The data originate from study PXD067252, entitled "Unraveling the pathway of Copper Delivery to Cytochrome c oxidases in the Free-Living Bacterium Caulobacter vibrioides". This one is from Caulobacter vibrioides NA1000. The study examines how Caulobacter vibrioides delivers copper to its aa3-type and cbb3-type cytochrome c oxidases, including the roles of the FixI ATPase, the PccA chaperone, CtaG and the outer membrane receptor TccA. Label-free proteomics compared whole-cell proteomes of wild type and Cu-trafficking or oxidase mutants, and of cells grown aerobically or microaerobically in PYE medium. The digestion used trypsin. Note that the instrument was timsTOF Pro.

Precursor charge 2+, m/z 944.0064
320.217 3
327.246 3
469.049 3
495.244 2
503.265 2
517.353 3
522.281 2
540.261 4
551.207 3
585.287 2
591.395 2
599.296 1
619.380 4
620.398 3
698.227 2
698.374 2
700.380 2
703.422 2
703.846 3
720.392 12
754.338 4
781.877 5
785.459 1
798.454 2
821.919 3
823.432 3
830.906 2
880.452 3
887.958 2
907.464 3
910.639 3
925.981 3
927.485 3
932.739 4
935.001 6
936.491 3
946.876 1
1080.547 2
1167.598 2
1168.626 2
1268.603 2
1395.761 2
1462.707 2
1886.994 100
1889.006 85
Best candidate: IIVVGHTDTSGSPKYNAK (low, 60%)
Measured neutral mass: 1885.998 Da
Peak identities: y6 (720.392) | precursor-H2O^2 (935.001) | b6 (619.380) | b9 (936.491) | y16-H2O^2 (821.919) | b10-H2O^2 (503.265) | y4 (495.244) | y16^2 (830.906) | b12 (1167.598) | y14 (1462.707) | a6 (591.395) | b11 (1080.547) | y12 (1268.603)